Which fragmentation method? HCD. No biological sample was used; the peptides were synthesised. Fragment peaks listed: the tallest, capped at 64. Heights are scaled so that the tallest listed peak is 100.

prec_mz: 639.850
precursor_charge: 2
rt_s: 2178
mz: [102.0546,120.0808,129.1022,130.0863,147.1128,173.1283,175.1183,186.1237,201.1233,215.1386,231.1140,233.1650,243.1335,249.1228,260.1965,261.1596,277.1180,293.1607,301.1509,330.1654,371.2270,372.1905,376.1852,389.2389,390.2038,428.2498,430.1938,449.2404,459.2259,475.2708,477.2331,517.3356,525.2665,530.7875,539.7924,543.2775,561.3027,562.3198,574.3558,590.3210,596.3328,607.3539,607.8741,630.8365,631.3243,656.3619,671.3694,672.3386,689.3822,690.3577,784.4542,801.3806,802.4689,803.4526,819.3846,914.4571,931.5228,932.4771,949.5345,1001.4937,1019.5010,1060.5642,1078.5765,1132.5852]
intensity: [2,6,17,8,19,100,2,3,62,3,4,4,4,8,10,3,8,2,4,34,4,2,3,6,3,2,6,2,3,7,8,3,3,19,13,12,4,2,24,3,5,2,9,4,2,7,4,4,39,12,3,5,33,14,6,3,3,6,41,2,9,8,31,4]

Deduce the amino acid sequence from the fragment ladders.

Precursor record: m/z 639.850 | charge 2+ | neutral mass 1277.685 Da.

y fragments, read from the C-terminus, starting with one water and one proton (19.018):
y1 147.1128: +128.0950 = K
y2 260.1965: +113.0837 = L/I
y3 389.2389: +129.0424 = E
y4 517.3356: +128.0967 = K
y5 574.3558: +57.0202 = G
y6 689.3822: +115.0264 = D
y7 802.4689: +113.0867 = L/I
y8 949.5345: +147.0656 = F
y9 1078.5765: +129.0420 = E
Last y ion to whole peptide (MH+): 200.12 = a gap that could be L/I + S, or T + V

b series, read from the N-terminus, beginning at a proton (1.007):
b2 201.1233: +200.1160 = a gap that could be L/I + S, or T + V
b3 330.1654: +129.0421 = E
b4 477.2331: +147.0677 = F
b5 590.3210: +113.0879 = L/I
b? 1019.5010: +429.1800 = a gap, not read here
b? 1132.5852: +113.0842 = L/I
Subtracting water and the last b ion from MH+: 128.10 = K

What the steps support is [200.1160 Da]EFLDGKELK; they leave the rest open. L = Leu or Ile.

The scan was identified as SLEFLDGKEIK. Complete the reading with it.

SL accounts for the 200.1160 gap (calc. 200.116).
Calculated mass 1277.687 Da; observed 1277.685 Da.

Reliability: very high
Labelled peaks:
  102.05 imm(E)
  120.08 imm(F)
  129.10 y1-H2O
  130.09 y1-NH3
  147.11 y1
  173.13 a2
  186.12 int. GK
  201.12 b2
  215.14 int. LE-CO
  233.17 int. FL-CO
  243.13 int. LE
  249.12 int. EF-CO
  260.20 y2
  261.16 int. FL
  277.12 int. EF
  301.15 int. DGK
  330.17 b3
  371.23 y3-H2O
  372.19 int. LEF-H2O
  376.19 int. FLD
  389.24 y3
  390.20 int. LEF
  428.25 int. GKEI
  430.19 int. DGKE
  449.24 a4
  459.23 b4-H2O
  475.27 y8^2
  477.23 b4
  517.34 y4
  530.79 y9-H2O^2
  539.79 y9^2
  562.32 a5
  574.36 y5
  590.32 b5
  596.33 y10^2
  671.37 y6-H2O
  689.38 y6
  784.45 y7-H2O
  802.47 y7
  931.52 y8-H2O
  949.53 y8
  1001.49 b9-H2O
  1019.50 b9
  1060.56 y9-H2O
  1078.58 y9
  1132.59 b10